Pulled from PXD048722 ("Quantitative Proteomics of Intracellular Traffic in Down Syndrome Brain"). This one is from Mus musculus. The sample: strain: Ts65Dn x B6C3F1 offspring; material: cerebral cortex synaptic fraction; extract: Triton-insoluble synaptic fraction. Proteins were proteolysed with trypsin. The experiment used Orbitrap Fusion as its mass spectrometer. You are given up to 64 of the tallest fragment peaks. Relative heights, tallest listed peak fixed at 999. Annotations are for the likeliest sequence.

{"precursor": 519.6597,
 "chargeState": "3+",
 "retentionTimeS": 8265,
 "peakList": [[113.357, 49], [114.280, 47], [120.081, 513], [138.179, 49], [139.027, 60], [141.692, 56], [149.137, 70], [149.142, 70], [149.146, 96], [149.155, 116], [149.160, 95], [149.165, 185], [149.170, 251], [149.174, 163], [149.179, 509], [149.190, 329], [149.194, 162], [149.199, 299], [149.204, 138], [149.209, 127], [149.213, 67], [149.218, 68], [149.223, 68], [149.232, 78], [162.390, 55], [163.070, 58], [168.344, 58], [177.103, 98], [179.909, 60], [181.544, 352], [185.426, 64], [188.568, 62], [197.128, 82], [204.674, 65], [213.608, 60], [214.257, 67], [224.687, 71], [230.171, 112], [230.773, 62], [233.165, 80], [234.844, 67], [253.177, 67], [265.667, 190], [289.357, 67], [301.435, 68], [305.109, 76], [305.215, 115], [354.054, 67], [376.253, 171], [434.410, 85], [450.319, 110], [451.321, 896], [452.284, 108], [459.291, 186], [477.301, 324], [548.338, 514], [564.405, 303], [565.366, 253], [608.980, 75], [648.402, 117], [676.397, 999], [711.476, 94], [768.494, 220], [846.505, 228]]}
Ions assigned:
  451.321 y1
  564.405 y2
  711.476 y3
  768.494 y4
  376.253 b1
  477.301 b2
  548.338 b3
  676.397 b4
  846.505 b6
  459.291 b2-18
  648.402 a4
  120.081 imm. F
  305.215 intact tag
Peptide: [+304.2071]-ATAQIGFIK[+304.2071] [very strong, 99%]
Modifications: a TMTpro tag on the N-terminus and a TMTpro tag on K9
Chemical formula: C60[13C]14H123N13[15N]4O18
Monoisotopic mass: 1555.9583 Da
Intensity explained: 45%
Backbone bonds with an ion: 8 of 8
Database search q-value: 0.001
Protein match: High affinity cGMP-specific 3',5'-cyclic phosphodiesterase 9A (Pde9a, O70628)
Observed mass: 1555.957 Da
Order not fixed by the main ion series: none